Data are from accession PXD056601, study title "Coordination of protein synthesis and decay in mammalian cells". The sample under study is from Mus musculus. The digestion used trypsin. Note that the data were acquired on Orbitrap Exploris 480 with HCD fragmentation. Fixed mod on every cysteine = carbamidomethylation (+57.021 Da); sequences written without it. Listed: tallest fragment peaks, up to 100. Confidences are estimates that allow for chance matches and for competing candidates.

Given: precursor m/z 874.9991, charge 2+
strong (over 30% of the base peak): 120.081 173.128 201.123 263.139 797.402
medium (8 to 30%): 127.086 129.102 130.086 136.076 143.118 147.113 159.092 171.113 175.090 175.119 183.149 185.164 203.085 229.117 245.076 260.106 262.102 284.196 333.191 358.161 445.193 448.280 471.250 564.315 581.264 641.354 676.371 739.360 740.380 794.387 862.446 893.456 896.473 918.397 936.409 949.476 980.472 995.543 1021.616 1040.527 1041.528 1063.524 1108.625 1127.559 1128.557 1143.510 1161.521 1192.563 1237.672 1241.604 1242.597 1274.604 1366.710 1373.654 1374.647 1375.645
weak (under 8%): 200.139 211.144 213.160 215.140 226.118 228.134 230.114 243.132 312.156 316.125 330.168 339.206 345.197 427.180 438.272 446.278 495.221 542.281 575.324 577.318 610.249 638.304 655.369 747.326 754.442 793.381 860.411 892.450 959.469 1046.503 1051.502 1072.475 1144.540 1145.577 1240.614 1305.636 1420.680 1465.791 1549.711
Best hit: VAIVEELVVGYETSLK
Assignment confidence: 90%
Intensity explained: 23%
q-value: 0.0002
Protein: N-alpha-acetyltransferase 15, NatA auxiliary subunit (Naa15, Q80UM3)
Location: 339-354
Taxon: Mus musculus
Observed mass: 1747.984 Da
Peak identities:
- 129.102: y1-H2O+
- 130.086: y1-NH3+
- 136.076: imm. Y
- 143.118: a2+
- 147.113: y1+
- 171.113: b2+
- 284.196: b3+
- 358.161: int(VEE)
- 448.280: y4+
- 577.318: y5+
- 641.354: b6+
- 740.380: y6+
- 754.442: b7+
- 797.402: y7+
- 896.473: y8+
- 995.543: y9+
- 1108.625: y10+
- 1237.672: y11+
- 1366.710: y12+
- 1465.791: y13+